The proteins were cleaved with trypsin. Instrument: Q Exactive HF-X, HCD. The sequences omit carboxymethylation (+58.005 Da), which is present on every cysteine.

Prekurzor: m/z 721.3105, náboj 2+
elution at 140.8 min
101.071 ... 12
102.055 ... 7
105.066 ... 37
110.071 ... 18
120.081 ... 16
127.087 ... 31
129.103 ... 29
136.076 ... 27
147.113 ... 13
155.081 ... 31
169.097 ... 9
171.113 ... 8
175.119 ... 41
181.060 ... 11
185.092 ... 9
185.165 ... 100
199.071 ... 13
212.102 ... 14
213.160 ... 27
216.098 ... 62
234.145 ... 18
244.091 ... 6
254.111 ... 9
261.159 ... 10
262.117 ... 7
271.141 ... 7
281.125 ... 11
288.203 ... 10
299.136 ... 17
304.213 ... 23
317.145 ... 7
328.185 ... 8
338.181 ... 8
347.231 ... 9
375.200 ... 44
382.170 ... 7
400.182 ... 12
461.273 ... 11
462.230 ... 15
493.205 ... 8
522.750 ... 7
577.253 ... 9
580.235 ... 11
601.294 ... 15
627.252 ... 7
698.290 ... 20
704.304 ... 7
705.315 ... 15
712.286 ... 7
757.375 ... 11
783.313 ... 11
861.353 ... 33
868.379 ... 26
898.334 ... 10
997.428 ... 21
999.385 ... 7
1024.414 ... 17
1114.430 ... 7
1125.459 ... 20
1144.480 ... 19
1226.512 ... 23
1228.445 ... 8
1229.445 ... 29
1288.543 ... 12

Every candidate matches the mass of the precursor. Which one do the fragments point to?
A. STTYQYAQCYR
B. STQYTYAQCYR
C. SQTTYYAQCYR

C: SQTTYYAQCYR. Matches (b and y ions) = 5 for A, 7 for B and 10 for C.

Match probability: 0.90
Annotation: 216.098 [b2] | 175.119 [y1] | 861.353 [y6] | 136.076 [immonium Y] | 1226.512 [y9] | 1125.459 [y8] | 698.290 [y5] | 1024.414 [y7] | 299.136 [b3-H2O] | 199.071 [b2-NH3] | 101.071 [immonium Q] | 400.182 [b4-H2O] | 338.181 [y2] | 627.252 [y4] | 317.145 [b3]